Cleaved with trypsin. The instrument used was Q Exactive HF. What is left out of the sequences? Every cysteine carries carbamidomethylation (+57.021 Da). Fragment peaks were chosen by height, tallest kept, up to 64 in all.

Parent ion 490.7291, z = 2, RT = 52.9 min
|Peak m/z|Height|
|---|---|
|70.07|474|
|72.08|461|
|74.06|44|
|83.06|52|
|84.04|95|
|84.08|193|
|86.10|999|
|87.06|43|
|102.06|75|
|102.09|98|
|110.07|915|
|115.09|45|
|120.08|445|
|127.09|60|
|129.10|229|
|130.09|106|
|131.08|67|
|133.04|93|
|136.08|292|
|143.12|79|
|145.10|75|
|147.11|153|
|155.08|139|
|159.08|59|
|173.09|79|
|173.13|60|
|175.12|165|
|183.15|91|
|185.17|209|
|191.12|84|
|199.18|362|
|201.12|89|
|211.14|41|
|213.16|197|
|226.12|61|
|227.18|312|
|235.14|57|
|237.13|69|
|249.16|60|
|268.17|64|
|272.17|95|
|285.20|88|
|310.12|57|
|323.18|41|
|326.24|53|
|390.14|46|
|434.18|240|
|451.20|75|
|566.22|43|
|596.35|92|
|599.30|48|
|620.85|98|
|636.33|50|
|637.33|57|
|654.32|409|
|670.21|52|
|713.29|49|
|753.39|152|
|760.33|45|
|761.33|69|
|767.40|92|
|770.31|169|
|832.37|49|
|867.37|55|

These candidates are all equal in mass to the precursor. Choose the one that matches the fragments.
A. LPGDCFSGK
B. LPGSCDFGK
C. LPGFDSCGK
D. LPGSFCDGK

C; LPGFDSCGK. Ion types: b and y; matched: 7 for A, 7 for B, 9 for C and 7 for D.

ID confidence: 0.99
Labelled peaks: {"70.07": "P immonium", "84.08": "K-NH3 immonium", "86.10": "L/I immonium", "120.08": "F immonium", "129.10": "y1-H2O", "130.09": "y1-NH3", "133.04": "C(cam) immonium", "147.11": "y1", "183.15": "a2", "211.14": "b2", "268.17": "b3", "434.18": "y8(2+)", "451.20": "y4", "566.22": "y5", "713.29": "y6", "770.31": "y7", "867.37": "y8"}